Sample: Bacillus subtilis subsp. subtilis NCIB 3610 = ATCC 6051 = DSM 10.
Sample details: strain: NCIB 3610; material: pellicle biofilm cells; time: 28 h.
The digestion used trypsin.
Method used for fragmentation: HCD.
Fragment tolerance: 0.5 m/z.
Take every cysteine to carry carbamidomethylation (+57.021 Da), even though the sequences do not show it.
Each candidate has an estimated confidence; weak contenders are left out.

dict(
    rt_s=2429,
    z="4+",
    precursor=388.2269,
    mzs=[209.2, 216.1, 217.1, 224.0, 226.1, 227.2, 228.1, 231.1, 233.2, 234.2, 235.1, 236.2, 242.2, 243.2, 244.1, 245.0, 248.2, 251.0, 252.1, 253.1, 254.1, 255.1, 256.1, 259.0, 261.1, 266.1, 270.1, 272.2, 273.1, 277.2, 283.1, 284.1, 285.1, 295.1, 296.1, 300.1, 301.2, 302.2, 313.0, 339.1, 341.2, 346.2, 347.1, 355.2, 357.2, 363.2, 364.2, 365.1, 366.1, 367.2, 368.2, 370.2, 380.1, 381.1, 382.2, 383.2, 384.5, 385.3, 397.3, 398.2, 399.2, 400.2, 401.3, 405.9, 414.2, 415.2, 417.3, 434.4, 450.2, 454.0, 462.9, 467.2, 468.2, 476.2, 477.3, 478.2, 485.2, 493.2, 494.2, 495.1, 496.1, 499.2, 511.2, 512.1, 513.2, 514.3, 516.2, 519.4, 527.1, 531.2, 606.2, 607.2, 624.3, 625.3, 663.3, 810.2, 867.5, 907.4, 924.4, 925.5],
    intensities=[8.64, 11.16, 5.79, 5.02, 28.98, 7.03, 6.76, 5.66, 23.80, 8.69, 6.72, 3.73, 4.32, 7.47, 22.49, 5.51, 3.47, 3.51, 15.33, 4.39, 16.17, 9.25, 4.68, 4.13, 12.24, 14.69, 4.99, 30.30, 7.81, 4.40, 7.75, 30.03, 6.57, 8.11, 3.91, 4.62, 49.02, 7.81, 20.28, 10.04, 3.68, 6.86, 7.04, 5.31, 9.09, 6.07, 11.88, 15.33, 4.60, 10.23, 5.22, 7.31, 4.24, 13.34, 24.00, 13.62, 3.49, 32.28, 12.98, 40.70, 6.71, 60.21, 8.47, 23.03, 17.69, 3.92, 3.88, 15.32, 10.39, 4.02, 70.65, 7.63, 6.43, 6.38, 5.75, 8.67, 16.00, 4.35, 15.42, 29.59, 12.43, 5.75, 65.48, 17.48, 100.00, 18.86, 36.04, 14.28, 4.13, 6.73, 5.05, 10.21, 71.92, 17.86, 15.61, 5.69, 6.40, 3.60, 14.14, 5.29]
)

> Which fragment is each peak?
284.1 [y2+ +HK], 398.2 [y3+ +N], 511.2 [y4+ +I], 624.3 [y5+ +I], 405.9 [y6++ +W], 867.5 [y7+ +G], 434.4 [y7++], 924.4 [y8+ +G], 462.9 [y8++], 519.4 [y9++ +L], 663.3 [y12++ +SSI], 226.1 [b2+ +KP], 313.0 [b3+ +S], 400.2 [b4+ +S], 513.2 [b5+ +I], 266.1 [y2-H2O+], 380.1 [y3-H2O+], 381.1 [y3-NH3+], 493.2 [y4-H2O+], 494.2 [y4-NH3+], 295.1 [b3-H2O+], 382.2 [b4-H2O+], 485.2 [a5+], 399.2 [y3+ isotope], 401.3 [b4+ isotope], 512.1 [y4+ isotope], 514.3 [b5+ isotope], 625.3 [y5+ isotope], 925.5 [y8+ isotope]

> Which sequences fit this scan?
KPSSILGGWIINHK
Confidence: very strong, 99%

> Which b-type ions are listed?
b2, b3, b4 and b5.

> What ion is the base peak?
Peak at m/z 513.2, assigned b5+: the first 5 residues (KPSSI), charge 1+.